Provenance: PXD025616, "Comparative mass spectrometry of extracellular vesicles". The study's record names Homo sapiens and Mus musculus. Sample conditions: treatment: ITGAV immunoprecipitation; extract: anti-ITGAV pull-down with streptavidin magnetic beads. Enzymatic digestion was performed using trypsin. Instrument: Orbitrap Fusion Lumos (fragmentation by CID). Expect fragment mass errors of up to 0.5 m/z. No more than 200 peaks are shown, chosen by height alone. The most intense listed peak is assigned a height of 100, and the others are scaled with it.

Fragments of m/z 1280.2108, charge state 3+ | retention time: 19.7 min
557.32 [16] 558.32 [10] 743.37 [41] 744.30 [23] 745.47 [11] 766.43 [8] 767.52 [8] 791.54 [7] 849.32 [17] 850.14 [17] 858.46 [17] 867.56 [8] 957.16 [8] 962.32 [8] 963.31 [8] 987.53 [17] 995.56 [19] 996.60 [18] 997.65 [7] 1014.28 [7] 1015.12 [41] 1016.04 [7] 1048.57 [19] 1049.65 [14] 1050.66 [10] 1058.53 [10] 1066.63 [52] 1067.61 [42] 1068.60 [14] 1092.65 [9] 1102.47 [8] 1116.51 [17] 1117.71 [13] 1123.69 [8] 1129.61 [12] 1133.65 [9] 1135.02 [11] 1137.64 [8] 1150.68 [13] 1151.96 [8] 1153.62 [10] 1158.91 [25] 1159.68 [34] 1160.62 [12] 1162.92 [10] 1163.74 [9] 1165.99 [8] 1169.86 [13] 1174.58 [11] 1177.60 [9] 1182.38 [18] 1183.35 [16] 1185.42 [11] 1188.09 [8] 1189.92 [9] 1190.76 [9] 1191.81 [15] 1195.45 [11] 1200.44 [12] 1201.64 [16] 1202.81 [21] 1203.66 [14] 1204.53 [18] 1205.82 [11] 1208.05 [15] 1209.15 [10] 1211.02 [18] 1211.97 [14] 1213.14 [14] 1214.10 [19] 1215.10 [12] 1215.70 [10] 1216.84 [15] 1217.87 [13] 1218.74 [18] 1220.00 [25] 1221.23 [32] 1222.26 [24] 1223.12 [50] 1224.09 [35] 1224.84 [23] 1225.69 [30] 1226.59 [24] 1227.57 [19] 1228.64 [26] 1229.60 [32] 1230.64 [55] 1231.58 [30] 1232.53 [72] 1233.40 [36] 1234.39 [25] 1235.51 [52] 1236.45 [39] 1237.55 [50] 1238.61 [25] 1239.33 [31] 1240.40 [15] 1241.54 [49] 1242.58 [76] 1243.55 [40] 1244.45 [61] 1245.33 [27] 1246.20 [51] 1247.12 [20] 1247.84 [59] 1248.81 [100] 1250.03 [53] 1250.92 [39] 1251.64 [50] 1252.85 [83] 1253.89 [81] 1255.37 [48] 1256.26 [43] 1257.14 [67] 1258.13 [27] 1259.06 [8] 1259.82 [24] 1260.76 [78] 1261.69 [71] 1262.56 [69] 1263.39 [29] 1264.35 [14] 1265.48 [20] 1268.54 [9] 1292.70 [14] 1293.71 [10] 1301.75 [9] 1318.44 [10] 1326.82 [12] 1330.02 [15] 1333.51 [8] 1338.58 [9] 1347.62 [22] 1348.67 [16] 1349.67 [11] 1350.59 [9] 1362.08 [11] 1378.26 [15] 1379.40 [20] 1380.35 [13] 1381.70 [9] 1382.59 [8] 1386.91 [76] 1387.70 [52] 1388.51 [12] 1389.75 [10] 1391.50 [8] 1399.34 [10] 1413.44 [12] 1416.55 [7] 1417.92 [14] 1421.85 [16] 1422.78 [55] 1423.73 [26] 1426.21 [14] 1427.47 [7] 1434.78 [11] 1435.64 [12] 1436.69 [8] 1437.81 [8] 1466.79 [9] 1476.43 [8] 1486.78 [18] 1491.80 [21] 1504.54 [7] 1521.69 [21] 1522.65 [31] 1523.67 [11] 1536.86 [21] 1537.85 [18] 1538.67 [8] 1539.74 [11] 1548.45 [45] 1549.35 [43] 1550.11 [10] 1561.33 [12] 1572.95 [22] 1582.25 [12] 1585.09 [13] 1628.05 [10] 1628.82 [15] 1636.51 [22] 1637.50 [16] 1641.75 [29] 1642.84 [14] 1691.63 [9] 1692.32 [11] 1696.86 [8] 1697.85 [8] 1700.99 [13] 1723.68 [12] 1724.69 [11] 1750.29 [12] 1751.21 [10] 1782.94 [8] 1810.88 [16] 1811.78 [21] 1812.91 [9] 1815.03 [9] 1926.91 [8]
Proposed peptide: LPEVQQATKAPESSDDSEDSSDSSSGSEEDGEGPQGAK with an M+1 precursor
Certainty: favoured
Neutral mass: 3837.611 Da (M+1 peak)
Fragment assignments:
y6	557.32
y8	743.37
y8 isotope	744.30
b7	766.43
b15^2	791.54
y9	858.46
b8	867.56
b18^2	957.16
y10	987.53
b9	995.56
b19^2	1014.28
b10	1066.63
b10 isotope	1067.61
y11	1116.51
b23^2	1202.81
b24^2	1246.20
y13	1260.76
y13 isotope	1261.69
b12	1292.70
b12 isotope	1293.71
y14	1347.62
y14 isotope	1348.67
y28^2	1386.91
y15-H2O	1416.55
b28^2	1426.21
y15	1434.78
y15 isotope	1435.64
b14	1466.79
y16-NH3	1504.54
y16	1521.69
y31^2	1536.86
b30^2	1548.45
y17 or y33^2	1636.51
b16	1696.86
b16 isotope	1697.85
y18	1723.68
y18 isotope	1724.69
b36^2 or y19	1810.88